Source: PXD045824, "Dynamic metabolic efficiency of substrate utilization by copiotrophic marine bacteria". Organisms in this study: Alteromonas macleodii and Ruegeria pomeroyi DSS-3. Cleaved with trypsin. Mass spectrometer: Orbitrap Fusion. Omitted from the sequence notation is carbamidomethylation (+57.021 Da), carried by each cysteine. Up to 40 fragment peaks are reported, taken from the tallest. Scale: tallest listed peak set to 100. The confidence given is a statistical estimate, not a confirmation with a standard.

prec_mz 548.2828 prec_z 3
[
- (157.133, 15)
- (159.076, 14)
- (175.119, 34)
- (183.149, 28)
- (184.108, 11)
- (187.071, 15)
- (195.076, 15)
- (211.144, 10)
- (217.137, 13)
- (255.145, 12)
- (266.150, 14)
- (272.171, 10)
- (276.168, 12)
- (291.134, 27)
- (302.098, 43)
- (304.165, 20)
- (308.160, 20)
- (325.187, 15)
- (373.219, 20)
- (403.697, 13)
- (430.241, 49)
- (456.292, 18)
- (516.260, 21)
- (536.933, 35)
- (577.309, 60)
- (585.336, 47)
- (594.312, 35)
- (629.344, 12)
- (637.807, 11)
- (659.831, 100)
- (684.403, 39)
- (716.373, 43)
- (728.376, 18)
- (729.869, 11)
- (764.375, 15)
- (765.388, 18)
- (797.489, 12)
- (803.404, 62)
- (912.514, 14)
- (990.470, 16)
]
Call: NPIMLRDPEFGPTR
Confidence: 99%
Mods: none | Formula: C72H115N21O21S | Theoretical neutral mass: 1641.8297 Da | Share of listed intensity explained: 54% | From protein: Antifreeze protein, type I (SPO2988, Q5LP62) | Protein positions: 112-125 | Species: Ruegeria pomeroyi | Measured neutral mass: 1641.827 Da | Order not shown by the fragments: N1-P2, L5-D7, P8-E9
Fragment annotation:
| m/z | ion |
|---|---|
| 659.831 | y11 2+ |
| 803.404 | y7 |
| 577.309 | y5 |
| 430.241 | y4 |
| 716.373 | y12 2+ |
| 594.312 | y10 2+ |
| 175.119 | y1 |
| 183.149 | PI-CO internal |
| 516.260 | MLRD internal |
| 308.160 | b3-NH3 |
| 373.219 | y3 |
| 195.076 | b2-NH3 |
| 325.187 | b3 |
| 276.168 | y2 |
| 184.108 | a2 |
| 211.144 | PI internal |